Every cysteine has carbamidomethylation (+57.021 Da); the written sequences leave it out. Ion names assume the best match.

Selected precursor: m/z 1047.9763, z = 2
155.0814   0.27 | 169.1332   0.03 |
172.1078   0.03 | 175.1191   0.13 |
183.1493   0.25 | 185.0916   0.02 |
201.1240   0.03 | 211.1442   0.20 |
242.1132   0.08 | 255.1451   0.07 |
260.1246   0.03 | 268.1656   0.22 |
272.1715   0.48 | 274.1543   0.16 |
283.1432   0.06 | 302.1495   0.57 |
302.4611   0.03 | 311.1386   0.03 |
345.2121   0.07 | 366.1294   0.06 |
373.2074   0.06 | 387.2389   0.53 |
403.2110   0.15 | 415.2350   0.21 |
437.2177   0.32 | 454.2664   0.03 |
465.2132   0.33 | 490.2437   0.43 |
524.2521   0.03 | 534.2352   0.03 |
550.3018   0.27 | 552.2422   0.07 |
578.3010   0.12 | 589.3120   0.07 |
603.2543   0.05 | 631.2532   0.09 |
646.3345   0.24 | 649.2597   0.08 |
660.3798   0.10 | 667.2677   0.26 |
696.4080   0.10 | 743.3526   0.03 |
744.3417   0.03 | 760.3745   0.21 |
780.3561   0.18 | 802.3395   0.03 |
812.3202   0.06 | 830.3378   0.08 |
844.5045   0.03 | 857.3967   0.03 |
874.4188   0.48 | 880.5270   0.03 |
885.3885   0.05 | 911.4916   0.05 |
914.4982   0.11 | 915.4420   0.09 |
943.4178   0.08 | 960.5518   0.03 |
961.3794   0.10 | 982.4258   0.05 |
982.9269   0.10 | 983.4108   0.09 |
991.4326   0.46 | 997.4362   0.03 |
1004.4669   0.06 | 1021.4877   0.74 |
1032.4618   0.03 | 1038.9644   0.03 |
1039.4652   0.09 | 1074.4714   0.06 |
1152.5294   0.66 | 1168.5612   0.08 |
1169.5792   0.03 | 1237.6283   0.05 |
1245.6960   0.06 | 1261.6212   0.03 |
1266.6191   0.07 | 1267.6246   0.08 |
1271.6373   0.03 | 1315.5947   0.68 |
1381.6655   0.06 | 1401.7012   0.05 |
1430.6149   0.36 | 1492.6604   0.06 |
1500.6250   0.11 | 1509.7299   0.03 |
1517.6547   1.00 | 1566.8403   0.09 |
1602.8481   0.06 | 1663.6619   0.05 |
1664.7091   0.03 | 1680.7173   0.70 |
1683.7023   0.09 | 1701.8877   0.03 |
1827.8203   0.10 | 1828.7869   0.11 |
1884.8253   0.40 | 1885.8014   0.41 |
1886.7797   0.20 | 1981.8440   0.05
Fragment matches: y1 at 175.1191; y2 at 272.1715; y3 at 403.2110; y4 at 490.2437; y5 at 589.3120; y6 at 646.3345; y7 at 760.3745; y8 at 874.4188; y9 at 1021.4877; y10 at 1152.5294; y11 at 1315.5947; y12 at 1430.6149; y13 at 1517.6547; y14 at 1680.7173; y17 at 1981.8440; y17^2 at 991.4326; b2 at 211.1442; b3 at 268.1656; b4 at 415.2350; b5 at 578.3010; b7 at 780.3561; b8 at 943.4178; b9 at 1074.4714; y2-NH3 at 255.1451; y7-NH3 at 743.3526; y8-NH3 at 857.3967; y9-NH3 at 1004.4669; y13-NH3 at 1500.6250; y17-H2O^2 at 982.4258; y17-NH3^2 at 982.9269; a2 at 183.1493; a4 at 387.2389; a5 at 550.3018; parent-H2O^2 at 1038.9644; parent-NH3^2 at 1039.4652; int(PG) at 155.0814; int(FY-CO) at 283.1432; int(PGF) at 302.1495; int(FY) at 311.1386; int(YSD) at 366.1294; int(PGFY) at 465.2132; int(PGFYS) at 552.2422; int(PGFYSD) at 667.2677
Best match: LPGFYSDYMFNNGVSMPR
How sure: 99%
Other possibilities: none close
PTMs: none; Calculated monoisotopic mass: 2093.9339 Da; Error: +2.0 ppm; Intensity explained: 72%; Cleavages seen: 17 of 17; Source protein: Uncharacterized protein (A0A7M7TCF4); Protein's organism: Nasonia vitripennis; Order taken from the database: none

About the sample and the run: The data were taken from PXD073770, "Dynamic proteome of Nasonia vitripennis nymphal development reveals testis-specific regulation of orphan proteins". Taxon: Nasonia vitripennis. The digesting enzyme was trypsin. The measurements were made on Q Exactive HF.